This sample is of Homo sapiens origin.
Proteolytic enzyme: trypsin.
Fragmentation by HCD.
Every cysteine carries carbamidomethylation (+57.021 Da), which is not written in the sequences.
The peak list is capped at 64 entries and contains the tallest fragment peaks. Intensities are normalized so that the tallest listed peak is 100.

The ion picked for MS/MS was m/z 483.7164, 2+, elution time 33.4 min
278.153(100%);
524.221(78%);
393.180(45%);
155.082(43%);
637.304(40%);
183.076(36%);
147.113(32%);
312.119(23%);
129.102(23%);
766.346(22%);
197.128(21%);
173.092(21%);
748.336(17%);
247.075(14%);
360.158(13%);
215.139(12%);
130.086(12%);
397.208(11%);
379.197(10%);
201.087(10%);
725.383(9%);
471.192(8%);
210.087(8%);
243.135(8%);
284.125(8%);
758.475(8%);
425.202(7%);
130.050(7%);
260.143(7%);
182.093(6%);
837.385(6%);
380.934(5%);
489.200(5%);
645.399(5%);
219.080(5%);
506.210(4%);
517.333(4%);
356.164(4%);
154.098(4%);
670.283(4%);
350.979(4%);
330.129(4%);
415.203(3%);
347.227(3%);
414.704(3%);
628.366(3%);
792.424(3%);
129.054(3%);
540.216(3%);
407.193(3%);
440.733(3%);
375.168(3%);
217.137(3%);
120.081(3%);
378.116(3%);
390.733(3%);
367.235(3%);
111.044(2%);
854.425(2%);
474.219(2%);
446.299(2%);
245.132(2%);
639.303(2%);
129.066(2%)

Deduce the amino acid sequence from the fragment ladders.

The precursor at m/z 483.7164 with charge 2+ has a neutral mass of 965.418 Da.

We read the y series from the C-terminus, starting from water plus a proton (19.018):
y1 147.113: +128.095 = K
y2 278.153: +131.040 = M
y3 393.180: +115.027 = D
y4 524.221: +131.041 = M
y5 637.304: +113.083 = L/I
y6 766.346: +129.042 = E
y7 837.385: +71.039 = A
From the final y ion to the full peptide (MH+): 129.04 = tentatively E

b ions in order from the N-terminus, measured from a proton (1.007):
b2 201.087: +200.080 = maybe A + E; order not shown
b3 330.129: +129.042 = E

The steps fix [gap 129.04]AELMDMK, where a mass stands for residues that they leave open. I and L are not distinguished.

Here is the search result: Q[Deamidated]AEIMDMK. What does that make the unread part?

129.04: Q[Deamidated], 129.043 by calculation
Its calculated mass is 965.420 Da, and the precursor gives 965.418.

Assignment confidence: near certain
Explained peaks: y1-18 129.102; y1-17 130.086; y1 147.113; a2 173.092; b2-18 183.076; b2 201.087; int(EI-28) 215.139; int(IM-28) 217.137; int(MD-28) 219.080; int(EI) 243.135; int(IM) 245.132; int(MD) 247.075; y2-18 260.143; y2 278.153; b3-18 312.119; b3 330.129; int(IMD) 360.158; y3-18 375.168; int(MDM) 378.116; y3 393.180; b4-18 425.202; int(EIMD) 489.200; y4-18 506.210; y4 524.221; y5 637.304; y6-18 748.336; y6 766.346; y7 837.385